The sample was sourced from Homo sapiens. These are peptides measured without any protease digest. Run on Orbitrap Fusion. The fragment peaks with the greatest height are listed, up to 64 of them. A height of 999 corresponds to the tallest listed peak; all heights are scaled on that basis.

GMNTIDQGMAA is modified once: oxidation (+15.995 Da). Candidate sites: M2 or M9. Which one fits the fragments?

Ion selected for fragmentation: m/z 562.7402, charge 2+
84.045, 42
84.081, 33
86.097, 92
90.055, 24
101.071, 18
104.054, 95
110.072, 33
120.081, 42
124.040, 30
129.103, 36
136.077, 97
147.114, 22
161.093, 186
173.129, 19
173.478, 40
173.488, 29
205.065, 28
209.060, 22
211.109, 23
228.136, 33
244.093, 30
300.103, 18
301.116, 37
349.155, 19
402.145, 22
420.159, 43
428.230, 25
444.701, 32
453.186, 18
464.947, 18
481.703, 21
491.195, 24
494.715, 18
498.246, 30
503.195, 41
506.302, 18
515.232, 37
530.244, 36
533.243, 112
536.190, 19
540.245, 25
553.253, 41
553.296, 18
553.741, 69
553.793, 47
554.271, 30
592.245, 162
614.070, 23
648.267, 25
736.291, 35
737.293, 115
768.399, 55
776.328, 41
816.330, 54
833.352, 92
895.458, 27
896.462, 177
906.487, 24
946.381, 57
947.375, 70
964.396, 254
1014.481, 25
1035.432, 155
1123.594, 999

Modification site M2, peptide GM(ox)NTIDQGMAA. Supporting ion data: b5+ at 533.243, y6+ at 592.245 and b8+ at 833.352. Fit: M2, not M9.

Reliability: near certain
Ion assignments:
* 84.05 = imm Q-NH3
* 86.10 = imm L/I
* 90.06 = y1+
* 101.07 = imm Q
* 104.05 = imm M
* 161.09 = y2+
* 205.07 = b2+
* 301.12 = internal DQG
* 349.16 = y4+
* 402.15 = b4-H2O+
* 420.16 = b4+
* 515.23 = b5-H2O+
* 533.24 = b5+
* 553.74 = precursor-H2O++
* 592.25 = y6+
* 648.27 = b6+
* 776.33 = b7+
* 816.33 = b8-NH3+
* 833.35 = b8+
* 946.38 = b9-H2O+
* 947.38 = b9-NH3+
* 964.40 = b9+
* 1035.43 = b10+